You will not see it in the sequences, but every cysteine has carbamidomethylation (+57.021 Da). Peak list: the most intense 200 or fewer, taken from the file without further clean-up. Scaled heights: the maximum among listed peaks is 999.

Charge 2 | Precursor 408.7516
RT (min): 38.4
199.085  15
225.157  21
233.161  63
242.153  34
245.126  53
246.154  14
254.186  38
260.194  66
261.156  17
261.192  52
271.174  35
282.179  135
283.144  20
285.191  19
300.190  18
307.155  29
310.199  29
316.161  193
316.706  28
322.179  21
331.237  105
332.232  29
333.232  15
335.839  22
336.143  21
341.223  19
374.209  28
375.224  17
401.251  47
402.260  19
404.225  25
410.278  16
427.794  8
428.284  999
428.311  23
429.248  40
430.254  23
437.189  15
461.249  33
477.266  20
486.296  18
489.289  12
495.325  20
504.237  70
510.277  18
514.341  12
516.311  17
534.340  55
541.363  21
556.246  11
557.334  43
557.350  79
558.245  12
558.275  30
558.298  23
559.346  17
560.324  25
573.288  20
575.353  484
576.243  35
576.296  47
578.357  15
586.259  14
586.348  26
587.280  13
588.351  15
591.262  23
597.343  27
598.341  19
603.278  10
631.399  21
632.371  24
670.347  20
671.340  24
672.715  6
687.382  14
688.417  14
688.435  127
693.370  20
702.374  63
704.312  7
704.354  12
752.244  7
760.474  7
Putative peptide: GALFPALK
Chance of being right: 98%
Alternatives: none in contention
Modified residues: none | Molecular formula: C40H65N9O9 | Monoisotopic mass: 815.4905 Da | Backbone bonds with an ion: 5 of 7 | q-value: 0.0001 | Protein's organism: Caulobacter vibrioides | Precursor neutral mass: 815.489 Da | Specificity: one end was not made by the enzyme
Annotation: y2 = 260.194, y3 = 331.237, y4 = 428.284, y5 = 575.353, y6 = 688.435, b3 = 242.153, internal FP = 245.126, internal PAL = 282.179, internal ALFP = 429.248, internal ALFP isotope = 430.254

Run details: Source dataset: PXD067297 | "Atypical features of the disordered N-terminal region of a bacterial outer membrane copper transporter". The sample was obtained from Caulobacter vibrioides NA1000. Sample conditions: strain: NA1000; medium: PYE. Digestion was done with trypsin. Spectrometer: timsTOF Pro.